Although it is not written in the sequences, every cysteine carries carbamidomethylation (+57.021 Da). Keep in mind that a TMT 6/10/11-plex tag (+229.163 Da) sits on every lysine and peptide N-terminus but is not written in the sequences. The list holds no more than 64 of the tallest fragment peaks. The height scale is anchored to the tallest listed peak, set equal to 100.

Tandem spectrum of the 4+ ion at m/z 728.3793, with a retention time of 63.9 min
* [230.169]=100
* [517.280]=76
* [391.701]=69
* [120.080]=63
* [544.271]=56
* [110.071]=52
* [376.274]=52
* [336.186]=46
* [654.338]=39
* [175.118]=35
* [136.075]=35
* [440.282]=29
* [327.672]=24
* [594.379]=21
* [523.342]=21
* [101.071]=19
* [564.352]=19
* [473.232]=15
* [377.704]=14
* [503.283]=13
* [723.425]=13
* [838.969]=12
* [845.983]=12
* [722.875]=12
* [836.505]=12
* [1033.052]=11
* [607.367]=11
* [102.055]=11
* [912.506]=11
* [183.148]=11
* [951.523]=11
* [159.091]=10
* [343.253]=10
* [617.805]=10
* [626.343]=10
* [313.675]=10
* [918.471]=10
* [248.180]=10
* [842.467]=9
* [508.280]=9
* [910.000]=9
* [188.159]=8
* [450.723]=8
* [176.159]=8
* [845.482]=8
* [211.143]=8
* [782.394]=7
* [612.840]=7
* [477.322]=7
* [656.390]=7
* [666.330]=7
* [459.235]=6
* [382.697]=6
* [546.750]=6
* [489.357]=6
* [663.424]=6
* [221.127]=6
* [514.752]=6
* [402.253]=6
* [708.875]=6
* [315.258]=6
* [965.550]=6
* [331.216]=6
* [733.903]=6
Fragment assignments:
m/z 101.071: imm. Q
m/z 102.055: imm. E
m/z 110.071: imm. H
m/z 120.080: imm. F
m/z 136.075: imm. Y
m/z 230.169: tag ion
m/z 327.672: b4^2
m/z 331.216: b1
m/z 376.274: y1
m/z 382.697: b5-H2O^2
m/z 391.701: b5^2
m/z 402.253: b2
m/z 473.232: b6^2
m/z 517.280: b3
m/z 523.342: y2
m/z 546.750: b7^2
m/z 594.379: y3
m/z 626.343: a4
m/z 654.338: b4
m/z 723.425: y4
m/z 782.394: b5
m/z 836.505: y5
m/z 845.482: y10^2
m/z 845.983: y10^2 iso1
m/z 910.000: y11^2
m/z 965.550: y6
Peptide: TADHQYM[+15.9949]EGFKYELEAFK
Estimated confidence: 99%
Lower-ranked matches: none close
Theoretical neutral mass: 2909.4878 Da
Mass error: +0.1 ppm
Source protein: Hsp90 co-chaperone Cdc37 (Cdc37, Q61081)
Position in protein: 244-261
Taxon: Mus musculus
Precursor neutral mass: 2909.488 Da

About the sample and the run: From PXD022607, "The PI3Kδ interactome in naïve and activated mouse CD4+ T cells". Material from Mus musculus was analysed. The sample: material: CD4+ T cell blasts; extract: streptavidin affinity purification; mixed: p110δ-AviTag vs control pull-down, unstimulated vs TCR-stimulated. The sample was digested using trypsin. Acquired on Q Exactive Plus with HCD.